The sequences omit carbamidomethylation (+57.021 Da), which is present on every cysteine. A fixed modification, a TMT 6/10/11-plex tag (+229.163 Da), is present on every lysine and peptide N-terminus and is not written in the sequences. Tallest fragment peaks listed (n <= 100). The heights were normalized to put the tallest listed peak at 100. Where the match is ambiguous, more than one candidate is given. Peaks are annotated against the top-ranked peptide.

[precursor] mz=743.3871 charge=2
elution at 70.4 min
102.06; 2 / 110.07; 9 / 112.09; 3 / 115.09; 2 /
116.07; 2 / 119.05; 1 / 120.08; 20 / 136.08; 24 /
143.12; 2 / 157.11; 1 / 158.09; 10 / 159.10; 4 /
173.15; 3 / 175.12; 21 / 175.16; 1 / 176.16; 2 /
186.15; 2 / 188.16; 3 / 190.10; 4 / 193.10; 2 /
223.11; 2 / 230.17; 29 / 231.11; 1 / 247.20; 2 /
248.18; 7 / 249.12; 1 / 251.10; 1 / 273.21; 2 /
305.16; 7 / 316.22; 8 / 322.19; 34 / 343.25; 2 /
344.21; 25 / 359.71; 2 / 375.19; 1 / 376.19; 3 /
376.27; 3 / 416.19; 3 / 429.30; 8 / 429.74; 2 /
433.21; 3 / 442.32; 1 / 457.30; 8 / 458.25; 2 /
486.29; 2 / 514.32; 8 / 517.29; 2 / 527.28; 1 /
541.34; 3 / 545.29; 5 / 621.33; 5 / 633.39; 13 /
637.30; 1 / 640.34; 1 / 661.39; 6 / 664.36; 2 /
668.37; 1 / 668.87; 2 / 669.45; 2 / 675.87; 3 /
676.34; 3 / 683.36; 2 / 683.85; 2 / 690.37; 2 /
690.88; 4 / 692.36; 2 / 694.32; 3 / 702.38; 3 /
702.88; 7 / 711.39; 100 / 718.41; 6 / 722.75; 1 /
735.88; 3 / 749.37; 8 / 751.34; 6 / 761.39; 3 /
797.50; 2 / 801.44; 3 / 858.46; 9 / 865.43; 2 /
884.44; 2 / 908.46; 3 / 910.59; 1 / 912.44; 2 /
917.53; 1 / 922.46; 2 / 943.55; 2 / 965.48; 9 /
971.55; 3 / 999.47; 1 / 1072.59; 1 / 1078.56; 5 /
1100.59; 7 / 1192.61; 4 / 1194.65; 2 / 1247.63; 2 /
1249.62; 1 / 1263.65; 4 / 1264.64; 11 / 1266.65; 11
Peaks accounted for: 102.06 -> imm E; 112.09 -> imm R-NH3; 120.08 -> imm F; 157.11 -> y1-H2O+; 158.09 -> y1-NH3+; 175.12 -> y1+; 230.17 -> cleaved tag; 305.16 -> y2-NH3+; 316.22 -> a1+; 322.19 -> y2+; 344.21 -> b1+; 429.30 -> a2+; 433.21 -> y3-H2O+; 457.30 -> b2+; 514.32 -> b3+; 621.33 -> y5+; 633.39 -> a4+; 661.39 -> b4+; 711.39 -> precursor-CH4SO++; 718.41 -> b5+; 751.34 -> y6-NH3+; 761.39 -> y7-CH4SO+; 801.44 -> b6-CH4SO+; 858.46 -> b7-CH4SO+; 865.43 -> b6+; 908.46 -> y8-CH4SO+; 922.46 -> b7+; 965.48 -> y9-CH4SO+; 971.55 -> b8-CH4SO+; 1078.56 -> y10-CH4SO+; 1100.59 -> b9-CH4SO+
Best hit: NLGFGM[Oxidation]GIEFR (prob. 0.99)
PTMs: oxidation on M6 | Molecular formula: C64[13C]4H105N16[15N]O18S | Precursor mass error: -3.5 ppm | Cleavages seen: 9 of 10 | Measured neutral mass: 1484.760 Da | Order taken from the database: I8-E9

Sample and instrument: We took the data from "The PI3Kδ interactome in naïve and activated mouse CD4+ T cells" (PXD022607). The origin of the sample is Mus musculus. The sample: material: CD4+ T cell blasts; extract: streptavidin affinity purification; mixed: p110δ-AviTag vs control pull-down, unstimulated vs TCR-stimulated. enzyme=trypsin. MS2 spectra: HCD, acquired on Q Exactive Plus.